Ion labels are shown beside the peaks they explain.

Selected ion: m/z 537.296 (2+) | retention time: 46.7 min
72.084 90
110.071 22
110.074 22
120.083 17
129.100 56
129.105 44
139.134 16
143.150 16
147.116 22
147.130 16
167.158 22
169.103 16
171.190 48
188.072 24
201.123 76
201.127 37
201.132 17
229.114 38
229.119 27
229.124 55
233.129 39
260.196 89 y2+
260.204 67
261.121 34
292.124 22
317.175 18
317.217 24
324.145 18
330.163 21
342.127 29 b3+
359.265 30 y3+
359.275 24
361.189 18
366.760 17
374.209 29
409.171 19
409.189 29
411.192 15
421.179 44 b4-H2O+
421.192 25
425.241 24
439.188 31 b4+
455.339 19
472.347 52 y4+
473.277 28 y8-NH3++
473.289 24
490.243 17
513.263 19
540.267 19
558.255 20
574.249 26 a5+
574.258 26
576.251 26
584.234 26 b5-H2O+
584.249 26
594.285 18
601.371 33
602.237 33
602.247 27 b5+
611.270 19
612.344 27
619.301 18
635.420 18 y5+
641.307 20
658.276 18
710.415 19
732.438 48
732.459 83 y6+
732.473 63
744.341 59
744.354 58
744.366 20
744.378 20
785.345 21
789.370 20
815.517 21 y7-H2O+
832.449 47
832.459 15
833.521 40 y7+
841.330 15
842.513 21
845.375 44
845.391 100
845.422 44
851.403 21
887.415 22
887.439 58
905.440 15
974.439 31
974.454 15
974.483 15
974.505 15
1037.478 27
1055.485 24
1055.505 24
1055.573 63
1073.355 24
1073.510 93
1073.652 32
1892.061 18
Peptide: (-17.03)-QETPYLVKL (0.99)
Molecular formula: C51H80N10O15 | Explained intensity: 17% | Cleavages seen: 6 of 8 | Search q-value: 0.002 | Precursor neutral mass: 1072.577 Da | Order not fixed by the main ion series: Q1-E2, K8-L9

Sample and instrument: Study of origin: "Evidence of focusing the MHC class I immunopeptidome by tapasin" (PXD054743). Organism of origin: Homo sapiens. Experimental condition: strain: LCL 721.220; material: B-lymphoblast cell line; genotype: HLA-B*44:05 with tapasin; extract: MHC class I immunoaffinity purified peptides, acid eluted; fraction: 1. Keep in mind that nobody digested this sample with a protease before measuring it. Instrument | TripleTOF 5600.